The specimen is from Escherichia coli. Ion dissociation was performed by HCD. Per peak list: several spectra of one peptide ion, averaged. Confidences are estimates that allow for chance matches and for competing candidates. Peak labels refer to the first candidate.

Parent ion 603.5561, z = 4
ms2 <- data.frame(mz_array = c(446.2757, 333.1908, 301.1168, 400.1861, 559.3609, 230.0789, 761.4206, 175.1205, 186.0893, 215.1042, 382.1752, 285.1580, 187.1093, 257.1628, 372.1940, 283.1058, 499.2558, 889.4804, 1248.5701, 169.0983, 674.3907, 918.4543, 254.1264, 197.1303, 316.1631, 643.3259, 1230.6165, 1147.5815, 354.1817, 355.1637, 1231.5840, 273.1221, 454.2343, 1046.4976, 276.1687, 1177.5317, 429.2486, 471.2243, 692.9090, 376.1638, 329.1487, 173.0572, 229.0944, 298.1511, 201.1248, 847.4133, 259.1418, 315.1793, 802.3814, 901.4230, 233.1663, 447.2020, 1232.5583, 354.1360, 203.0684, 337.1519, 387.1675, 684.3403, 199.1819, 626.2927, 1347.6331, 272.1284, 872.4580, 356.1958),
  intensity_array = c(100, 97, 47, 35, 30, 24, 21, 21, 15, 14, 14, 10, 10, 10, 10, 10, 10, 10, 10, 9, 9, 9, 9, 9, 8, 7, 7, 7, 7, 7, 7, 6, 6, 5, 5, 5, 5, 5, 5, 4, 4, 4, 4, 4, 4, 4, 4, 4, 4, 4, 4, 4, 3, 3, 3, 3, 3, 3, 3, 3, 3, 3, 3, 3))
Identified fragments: 173.0572 (internal-DG), 175.1205 (y_1), 186.0893 (internal-GGA), 187.1093 (a_2), 203.0684 (internal-SD), 215.1042 (b_2), 229.0944 (internal-NN), 230.0789 (internal-DGG), 259.1418 (y_2-NH3), 272.1284 (b_3), 276.1687 (y_2), 285.1580 (internal-GGAV), 301.1168 (internal-DGGA), 315.1793 (y_3-H2O), 316.1631 (y_3-NH3), 329.1487 (b_4), 333.1908 (y_3), 372.1940 (a_5), 376.1638 (internal-NNF), 382.1752 (b_5-H2O), 400.1861 (b_5), 429.2486 (y_4-NH3), 446.2757 (y_4), 499.2558 (b_6), 559.3609 (y_5), 674.3907 (y_6), 761.4206 (y_7), 872.4580 (y_8-NH3), 889.4804 (y_8), 1147.5815 (y_10-NH3)
Best hit: VDGGAVA(+42.05)NNFLM(+15.99)QFQSDILGTR
Confidence in the match: secure, 99%
Modifications: trimethylation on A7 and oxidation on M12
Theoretical neutral mass: 2410.1951 Da
Bond coverage: 13 of 21
Organism: Escherichia coli